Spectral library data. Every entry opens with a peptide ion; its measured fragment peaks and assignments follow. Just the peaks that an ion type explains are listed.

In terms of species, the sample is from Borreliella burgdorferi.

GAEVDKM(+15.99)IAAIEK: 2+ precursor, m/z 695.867
101.071 22 a2
102.055 27 imm E
129.066 53 b2
129.102 100 y1-H2O
130.086 36 y1-NH3
147.113 60 y1
258.109 85 b3
258.145 65 y2-H2O
276.156 66 y2
357.177 14 b4
389.241 23 y3
460.274 33 y4
472.204 12 b5
531.314 29 y5
567.316 14 y10++
644.398 26 y6
663.868 72 prec-CH4SO++
727.437 32 y7-CH4SO
747.335 21 b7
791.434 16 y7
855.531 25 y8-CH4SO
860.420 16 b8
867.460 14 b9-CH4SO
919.531 16 y8
931.457 21 b9
938.495 30 b10-CH4SO
970.558 49 y9-CH4SO
1002.494 49 b10
1034.556 40 y9
1051.579 18 b11-CH4SO
1069.628 18 y10-CH4SO
1115.577 11 b11
1133.623 12 y10
1180.616 11 b12-CH4SO
Match confidence: very high, 99%

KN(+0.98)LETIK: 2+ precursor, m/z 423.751
74.060 17 imm T
84.045 17 imm E-H2O
84.081 71 imm K-NH3
86.097 71 imm L/I
101.107 4 a1
102.055 16 imm E
129.102 100 y1-H2O
130.086 31 y1-NH3
147.113 46 y1
226.119 5 b2-H2O
244.130 4 b2
260.197 5 y2
361.245 6 y3
472.278 12 y4-H2O
486.257 4 b4
490.288 17 y4
569.295 4 b5-H2O
587.305 7 b5
Match confidence: very high, 99%